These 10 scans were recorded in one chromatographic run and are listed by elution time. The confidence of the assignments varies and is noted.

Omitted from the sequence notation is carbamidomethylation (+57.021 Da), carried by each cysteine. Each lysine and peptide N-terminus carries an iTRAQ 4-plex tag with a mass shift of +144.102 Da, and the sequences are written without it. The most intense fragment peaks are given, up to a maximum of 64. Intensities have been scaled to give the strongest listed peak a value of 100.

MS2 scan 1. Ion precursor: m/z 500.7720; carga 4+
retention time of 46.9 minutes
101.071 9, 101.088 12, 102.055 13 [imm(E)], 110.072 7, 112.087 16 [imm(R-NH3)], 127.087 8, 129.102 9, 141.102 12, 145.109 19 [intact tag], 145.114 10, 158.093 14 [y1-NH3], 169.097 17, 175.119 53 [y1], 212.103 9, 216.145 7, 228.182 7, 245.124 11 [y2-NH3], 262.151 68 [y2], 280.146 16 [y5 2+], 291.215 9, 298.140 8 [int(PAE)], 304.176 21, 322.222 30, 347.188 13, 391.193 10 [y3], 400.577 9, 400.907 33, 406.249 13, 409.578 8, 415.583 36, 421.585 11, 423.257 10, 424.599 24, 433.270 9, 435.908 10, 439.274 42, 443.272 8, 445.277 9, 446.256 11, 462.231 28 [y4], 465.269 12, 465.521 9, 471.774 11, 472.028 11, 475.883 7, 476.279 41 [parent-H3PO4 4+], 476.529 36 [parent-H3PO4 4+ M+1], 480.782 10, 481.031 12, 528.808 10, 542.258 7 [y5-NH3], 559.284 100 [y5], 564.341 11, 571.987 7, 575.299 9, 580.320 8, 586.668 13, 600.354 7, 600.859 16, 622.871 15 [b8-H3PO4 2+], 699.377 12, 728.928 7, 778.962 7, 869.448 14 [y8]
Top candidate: STSKS[+79.9663]KPNVPAESR, 40%; else STS[+79.9663]KSKPNVPAESR, 35%; else S[+79.9663]TSKSKPNVPAESR, 15%
Protein match: Serine/arginine-rich splicing factor 4 (Srsf4, Q8VE97) | Position in protein: 441-454

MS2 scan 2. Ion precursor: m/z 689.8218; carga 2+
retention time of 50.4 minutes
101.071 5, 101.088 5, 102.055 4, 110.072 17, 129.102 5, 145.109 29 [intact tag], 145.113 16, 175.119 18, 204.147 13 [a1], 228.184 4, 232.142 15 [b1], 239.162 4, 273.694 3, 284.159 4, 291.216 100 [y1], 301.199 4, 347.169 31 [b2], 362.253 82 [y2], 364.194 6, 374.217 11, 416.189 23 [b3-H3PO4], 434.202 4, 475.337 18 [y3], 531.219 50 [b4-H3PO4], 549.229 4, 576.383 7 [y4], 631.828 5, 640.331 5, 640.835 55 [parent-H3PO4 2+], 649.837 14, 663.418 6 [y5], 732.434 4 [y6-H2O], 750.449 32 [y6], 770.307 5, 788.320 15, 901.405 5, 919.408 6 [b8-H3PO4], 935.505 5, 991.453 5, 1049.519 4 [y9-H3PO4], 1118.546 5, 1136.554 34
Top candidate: SDS[+79.9663]DSSTLAK, 80%; else SDSDS[+79.9663]STLAK, 20%
Protein match: Protein WWC2 (Wwc2, Q6NXJ0) | Position in protein: 1015-1024

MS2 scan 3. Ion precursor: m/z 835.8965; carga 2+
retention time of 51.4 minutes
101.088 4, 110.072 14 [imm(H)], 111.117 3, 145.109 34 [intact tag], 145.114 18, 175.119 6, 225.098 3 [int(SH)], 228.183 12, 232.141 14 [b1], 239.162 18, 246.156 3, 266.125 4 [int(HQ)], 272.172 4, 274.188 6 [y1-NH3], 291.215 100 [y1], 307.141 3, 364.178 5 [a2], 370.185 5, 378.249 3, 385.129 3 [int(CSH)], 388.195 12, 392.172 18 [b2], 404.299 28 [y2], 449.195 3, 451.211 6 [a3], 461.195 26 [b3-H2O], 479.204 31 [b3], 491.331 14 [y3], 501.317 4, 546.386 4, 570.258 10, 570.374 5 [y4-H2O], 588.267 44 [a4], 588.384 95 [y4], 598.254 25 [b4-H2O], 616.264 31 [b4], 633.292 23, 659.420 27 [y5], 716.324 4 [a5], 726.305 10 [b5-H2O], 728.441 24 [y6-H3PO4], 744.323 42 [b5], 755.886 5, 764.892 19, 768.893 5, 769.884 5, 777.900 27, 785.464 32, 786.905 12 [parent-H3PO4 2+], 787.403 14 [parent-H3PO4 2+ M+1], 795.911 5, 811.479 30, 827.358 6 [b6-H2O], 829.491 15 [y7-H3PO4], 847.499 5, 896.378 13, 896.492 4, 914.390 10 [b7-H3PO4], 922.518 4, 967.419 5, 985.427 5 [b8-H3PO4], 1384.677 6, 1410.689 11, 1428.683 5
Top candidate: SCSHQTS[+79.9663]APSLK, 98%
Protein match: Ras-related GTP-binding protein C (Rragc, Q99K70) | Position in protein: 375-386 | Order not fixed by the main ion series: T6-S7

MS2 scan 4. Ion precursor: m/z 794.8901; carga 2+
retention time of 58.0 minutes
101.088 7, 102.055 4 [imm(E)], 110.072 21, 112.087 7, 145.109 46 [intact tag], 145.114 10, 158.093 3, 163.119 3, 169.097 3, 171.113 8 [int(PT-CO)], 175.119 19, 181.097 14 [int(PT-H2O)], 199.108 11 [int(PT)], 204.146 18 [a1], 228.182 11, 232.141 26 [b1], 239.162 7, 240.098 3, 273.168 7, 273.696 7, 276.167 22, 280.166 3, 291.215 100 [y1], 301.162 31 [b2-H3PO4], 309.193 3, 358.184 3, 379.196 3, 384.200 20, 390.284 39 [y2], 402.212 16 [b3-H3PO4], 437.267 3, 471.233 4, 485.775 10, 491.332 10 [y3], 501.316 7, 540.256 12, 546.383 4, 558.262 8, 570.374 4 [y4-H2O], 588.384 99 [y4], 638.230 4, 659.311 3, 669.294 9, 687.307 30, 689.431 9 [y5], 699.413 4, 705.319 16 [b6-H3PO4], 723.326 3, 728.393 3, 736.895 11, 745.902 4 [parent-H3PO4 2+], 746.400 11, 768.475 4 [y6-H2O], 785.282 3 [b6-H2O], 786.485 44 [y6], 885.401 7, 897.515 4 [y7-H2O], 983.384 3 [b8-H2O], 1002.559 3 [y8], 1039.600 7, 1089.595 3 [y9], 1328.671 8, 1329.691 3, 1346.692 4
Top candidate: SS[+79.9663]TSSEPTPTVK, 70%; else SST[+79.9663]SSEPTPTVK, 20%
Protein match: Cytospin-A (Specc1l, Q2KN98) | Position in protein: 832-843

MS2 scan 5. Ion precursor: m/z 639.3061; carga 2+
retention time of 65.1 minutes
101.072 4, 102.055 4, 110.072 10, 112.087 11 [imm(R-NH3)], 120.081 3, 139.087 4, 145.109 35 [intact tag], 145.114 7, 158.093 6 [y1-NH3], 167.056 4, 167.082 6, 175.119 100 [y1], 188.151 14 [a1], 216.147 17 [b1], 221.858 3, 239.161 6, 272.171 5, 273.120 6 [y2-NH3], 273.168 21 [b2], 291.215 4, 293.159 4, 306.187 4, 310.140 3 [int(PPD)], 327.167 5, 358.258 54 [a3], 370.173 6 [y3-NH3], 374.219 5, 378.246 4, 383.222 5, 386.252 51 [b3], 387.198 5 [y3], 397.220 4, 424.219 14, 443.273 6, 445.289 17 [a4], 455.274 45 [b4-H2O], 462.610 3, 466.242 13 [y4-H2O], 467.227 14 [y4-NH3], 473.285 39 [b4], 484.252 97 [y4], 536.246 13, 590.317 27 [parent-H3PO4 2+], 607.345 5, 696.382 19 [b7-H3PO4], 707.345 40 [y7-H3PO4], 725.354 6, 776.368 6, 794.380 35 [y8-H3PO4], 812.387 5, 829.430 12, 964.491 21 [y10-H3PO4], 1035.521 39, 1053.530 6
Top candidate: AGLSPGS[+79.9663]PPDR, 98%
Protein match: Kinesin-like protein KIF7 (Kif7, B7ZNG0) | Position in protein: 656-666 | Order not fixed by the main ion series: P5-S7, P9-D10

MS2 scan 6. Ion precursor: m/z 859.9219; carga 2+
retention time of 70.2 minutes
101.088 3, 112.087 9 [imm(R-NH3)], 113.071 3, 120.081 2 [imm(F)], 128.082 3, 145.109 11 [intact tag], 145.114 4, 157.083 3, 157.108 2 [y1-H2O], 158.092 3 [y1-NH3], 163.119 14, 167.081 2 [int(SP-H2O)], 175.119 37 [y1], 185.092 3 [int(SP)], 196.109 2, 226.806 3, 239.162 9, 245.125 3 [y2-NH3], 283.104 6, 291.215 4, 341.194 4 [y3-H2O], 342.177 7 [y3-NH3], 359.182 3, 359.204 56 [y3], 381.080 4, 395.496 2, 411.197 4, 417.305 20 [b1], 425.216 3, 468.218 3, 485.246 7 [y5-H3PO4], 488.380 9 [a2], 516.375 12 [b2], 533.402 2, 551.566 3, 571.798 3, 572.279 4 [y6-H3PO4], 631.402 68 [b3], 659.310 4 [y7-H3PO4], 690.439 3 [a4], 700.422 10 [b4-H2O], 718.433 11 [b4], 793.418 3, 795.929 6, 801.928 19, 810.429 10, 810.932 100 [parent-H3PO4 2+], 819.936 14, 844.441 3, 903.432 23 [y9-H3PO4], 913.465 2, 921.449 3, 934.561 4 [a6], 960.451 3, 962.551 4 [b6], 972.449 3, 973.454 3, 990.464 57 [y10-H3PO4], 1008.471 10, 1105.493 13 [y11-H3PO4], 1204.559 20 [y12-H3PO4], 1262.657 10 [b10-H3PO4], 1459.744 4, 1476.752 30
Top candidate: KVDSPFSSGS[+79.9663]PSR, 98%
Protein match: 5'-AMP-activated protein kinase subunit gamma-2 (Prkag2, Q91WG5) | Position in protein: 62-74 | Order not fixed by the main ion series: P5-F6, S7-S10, P11-S12

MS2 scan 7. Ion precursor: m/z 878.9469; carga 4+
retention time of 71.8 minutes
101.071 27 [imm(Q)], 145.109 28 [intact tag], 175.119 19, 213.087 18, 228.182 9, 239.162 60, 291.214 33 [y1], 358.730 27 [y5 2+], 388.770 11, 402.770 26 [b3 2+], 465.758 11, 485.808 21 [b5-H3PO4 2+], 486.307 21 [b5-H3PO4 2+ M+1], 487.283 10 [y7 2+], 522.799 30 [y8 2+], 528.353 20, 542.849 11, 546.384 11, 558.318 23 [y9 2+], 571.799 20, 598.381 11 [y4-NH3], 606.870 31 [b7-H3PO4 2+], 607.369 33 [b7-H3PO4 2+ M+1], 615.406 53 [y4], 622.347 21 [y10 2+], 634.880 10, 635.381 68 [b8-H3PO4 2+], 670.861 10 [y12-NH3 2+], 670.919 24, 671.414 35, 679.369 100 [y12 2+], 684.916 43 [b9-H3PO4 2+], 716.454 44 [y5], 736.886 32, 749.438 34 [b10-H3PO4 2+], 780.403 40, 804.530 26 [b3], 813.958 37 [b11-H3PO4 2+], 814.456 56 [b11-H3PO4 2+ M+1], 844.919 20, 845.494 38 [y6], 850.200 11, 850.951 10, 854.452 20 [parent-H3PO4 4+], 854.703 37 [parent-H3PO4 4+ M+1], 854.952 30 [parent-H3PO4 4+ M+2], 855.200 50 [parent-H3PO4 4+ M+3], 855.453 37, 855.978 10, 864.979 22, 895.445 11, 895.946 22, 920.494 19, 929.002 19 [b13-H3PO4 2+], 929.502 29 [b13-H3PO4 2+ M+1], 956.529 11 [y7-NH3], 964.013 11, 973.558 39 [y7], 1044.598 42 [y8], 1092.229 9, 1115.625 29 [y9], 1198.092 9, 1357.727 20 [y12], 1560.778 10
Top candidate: DKKPS[+79.9663]LEGVEETESNGGQAAQETPARK, 99%
Protein match: Unconventional myosin-IXb (Myo9b, Q9QY06) | Position in protein: 1392-1418 | Order not fixed by the main ion series: D1-K3, P4-N15, P24-R26

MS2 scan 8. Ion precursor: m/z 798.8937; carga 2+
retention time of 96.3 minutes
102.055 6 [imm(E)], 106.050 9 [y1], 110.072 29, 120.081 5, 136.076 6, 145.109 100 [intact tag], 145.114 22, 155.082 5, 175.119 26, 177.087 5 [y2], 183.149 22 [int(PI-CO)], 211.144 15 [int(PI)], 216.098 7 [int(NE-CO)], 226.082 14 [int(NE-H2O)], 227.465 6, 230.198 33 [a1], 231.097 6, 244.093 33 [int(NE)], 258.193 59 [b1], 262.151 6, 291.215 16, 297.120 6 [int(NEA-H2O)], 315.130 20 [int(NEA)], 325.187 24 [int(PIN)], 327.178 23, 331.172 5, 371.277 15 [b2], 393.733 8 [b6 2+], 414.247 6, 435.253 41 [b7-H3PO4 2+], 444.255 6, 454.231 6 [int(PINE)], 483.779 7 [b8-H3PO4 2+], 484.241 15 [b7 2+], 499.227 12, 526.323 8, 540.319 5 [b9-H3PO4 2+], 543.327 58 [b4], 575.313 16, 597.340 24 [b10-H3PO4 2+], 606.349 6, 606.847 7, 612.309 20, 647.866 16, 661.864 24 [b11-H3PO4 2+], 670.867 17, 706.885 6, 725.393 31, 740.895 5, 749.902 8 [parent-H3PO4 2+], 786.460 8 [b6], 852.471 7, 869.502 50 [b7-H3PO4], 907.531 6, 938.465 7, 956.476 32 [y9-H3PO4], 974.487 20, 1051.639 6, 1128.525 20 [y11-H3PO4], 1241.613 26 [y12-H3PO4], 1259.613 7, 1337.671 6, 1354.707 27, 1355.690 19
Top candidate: LLGDSRT[+79.9663]PINEAS, 99%
Protein match: Solute carrier family 35 member F6 (Slc35f6, Q8VE96) | Position in protein: 360-372 | Order not fixed by the main ion series: G3-D4, S5-R6, P8-E11

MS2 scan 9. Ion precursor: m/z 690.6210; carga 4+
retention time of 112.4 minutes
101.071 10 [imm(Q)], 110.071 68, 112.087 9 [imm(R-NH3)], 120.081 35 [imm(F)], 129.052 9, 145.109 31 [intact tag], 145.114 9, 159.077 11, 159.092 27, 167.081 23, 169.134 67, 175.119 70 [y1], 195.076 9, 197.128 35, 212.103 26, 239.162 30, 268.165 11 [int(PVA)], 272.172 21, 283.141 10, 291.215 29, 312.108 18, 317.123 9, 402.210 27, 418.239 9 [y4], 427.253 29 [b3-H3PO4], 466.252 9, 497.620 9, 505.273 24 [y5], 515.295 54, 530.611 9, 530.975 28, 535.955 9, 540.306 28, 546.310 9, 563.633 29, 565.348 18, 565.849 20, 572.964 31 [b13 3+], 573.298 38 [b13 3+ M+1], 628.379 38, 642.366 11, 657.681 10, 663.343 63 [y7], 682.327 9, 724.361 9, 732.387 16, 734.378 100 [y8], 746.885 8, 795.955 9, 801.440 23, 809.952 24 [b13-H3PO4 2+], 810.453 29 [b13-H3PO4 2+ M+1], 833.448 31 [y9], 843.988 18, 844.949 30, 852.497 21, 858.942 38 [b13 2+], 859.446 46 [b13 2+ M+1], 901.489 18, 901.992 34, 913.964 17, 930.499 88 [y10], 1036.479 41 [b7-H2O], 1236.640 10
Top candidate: RGS[+79.9663]PERFRPALPQLPVASASAATR, 90%
Protein match: Taperin (Tprn, A2AI08) | Position in protein: 150-173 | Order not fixed by the main ion series: R1-Q13, S18-A19, A21-T23

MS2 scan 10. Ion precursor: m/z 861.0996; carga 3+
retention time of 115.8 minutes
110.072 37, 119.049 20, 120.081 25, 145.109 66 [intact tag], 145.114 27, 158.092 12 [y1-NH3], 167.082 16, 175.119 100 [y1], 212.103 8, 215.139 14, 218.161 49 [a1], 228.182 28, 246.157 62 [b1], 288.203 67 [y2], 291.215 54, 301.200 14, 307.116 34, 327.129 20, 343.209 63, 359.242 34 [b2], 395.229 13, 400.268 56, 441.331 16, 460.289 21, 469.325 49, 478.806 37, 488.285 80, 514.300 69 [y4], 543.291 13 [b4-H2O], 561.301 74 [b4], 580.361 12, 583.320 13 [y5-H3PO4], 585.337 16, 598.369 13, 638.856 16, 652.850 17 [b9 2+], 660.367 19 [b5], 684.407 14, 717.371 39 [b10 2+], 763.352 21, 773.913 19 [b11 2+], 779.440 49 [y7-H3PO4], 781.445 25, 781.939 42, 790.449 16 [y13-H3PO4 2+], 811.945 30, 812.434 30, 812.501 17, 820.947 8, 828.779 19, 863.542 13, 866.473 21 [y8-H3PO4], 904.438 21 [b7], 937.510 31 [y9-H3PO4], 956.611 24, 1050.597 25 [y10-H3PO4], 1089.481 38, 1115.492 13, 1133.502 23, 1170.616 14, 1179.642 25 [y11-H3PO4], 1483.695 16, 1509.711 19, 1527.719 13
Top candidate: TLSDVEDQKELASPVS[+79.9663]PELR, 90%
Protein match: E3 ubiquitin-protein ligase UBR4 (Ubr4, A2AN08) | Position in protein: 166-185 | Order not fixed by the main ion series: S3-D4, E6-D7, Q8-K9, A12-S16, P17-E18

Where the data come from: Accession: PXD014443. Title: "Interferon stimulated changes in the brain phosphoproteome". Species: Mus musculus. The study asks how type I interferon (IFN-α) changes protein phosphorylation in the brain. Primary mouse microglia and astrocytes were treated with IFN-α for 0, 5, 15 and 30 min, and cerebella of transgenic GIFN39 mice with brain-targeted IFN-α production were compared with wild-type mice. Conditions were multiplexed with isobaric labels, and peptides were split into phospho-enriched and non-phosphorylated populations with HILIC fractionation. Protease used: trypsin. Mass spectrometer: Q Exactive.